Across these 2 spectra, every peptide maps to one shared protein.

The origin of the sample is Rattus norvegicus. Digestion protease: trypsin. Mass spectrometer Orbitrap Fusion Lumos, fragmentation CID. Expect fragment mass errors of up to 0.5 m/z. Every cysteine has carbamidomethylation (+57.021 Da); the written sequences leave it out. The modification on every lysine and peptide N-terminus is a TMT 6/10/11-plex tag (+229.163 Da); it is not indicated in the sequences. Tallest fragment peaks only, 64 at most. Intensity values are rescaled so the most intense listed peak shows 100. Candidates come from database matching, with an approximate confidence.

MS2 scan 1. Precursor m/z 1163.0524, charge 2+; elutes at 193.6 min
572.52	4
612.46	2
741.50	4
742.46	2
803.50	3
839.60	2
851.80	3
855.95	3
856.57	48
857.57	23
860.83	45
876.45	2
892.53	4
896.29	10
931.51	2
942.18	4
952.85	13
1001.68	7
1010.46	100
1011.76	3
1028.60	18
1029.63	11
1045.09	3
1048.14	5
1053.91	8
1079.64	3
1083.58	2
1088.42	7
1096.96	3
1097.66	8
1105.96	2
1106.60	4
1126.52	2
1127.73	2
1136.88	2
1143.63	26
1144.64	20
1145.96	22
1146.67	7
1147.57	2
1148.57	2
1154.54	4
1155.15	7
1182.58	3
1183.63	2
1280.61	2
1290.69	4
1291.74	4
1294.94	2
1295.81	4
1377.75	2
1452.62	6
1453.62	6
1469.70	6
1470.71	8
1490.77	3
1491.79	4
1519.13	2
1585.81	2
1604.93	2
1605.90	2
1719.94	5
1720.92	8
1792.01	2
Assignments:
1182.58: y11
1469.70: y14 +GDD
612.46: b3 +RLL
741.50: b4 +E
856.57: b5 +D
1028.60: b7 +GD
1143.63: b8 +D
1290.69: b9 +F
1377.75: b10 +S
1490.77: b11 +L
1604.93: b12 +N
1719.94: b13 +D
860.83: b13²⁺
896.29: b14²⁺ +A
952.85: b15²⁺ +L
1053.91: b17²⁺ +DS
931.51: y9-NH3
1280.61: y12-NH3
1452.62: y14-NH3
839.60: b5-NH3
1126.52: b8-NH3
1010.46: b7-H2O or b16²⁺
742.46: b4+i
857.57: b5+i
1029.63: b7+i
1144.64: b8+i
1183.63: y11+i
1291.74: b9+i
1453.62: y14-NH3+i
1491.79: b11+i
1605.90: b12+i
Interpretation: RLLEDGDDFSLNDALDSSN
Probability: 0.99
Could also be: none in contention

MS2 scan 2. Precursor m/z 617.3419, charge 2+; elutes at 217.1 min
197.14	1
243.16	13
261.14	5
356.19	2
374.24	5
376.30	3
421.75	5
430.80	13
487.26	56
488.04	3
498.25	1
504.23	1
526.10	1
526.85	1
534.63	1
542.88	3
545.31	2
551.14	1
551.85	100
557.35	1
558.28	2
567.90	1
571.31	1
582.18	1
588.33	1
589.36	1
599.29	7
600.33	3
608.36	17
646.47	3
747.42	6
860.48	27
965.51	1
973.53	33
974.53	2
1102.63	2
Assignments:
261.14: y2 +EL
374.24: y3 +L
487.26: y4 +L
545.31: b3 +DAE
646.47: b4 +T
747.42: b5 +T
860.48: b6 +L
973.53: b7 +L
1102.63: b8 +E
243.16: y2-H2O
356.19: y3-H2O
608.36: p-H2O²⁺
974.53: b7+i
Interpretation: DAETTLLEL
Probability: 0.99
Could also be: none in contention

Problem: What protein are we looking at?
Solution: Keratin, type I cytoskeletal 18 (Krt18, Q5BJY9).

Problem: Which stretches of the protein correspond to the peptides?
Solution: DAETTLLEL (284-292), RLLEDGDDFSLNDALDSSN (375-393).

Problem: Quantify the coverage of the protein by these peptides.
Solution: 28 of 423 amino acid residues (7%).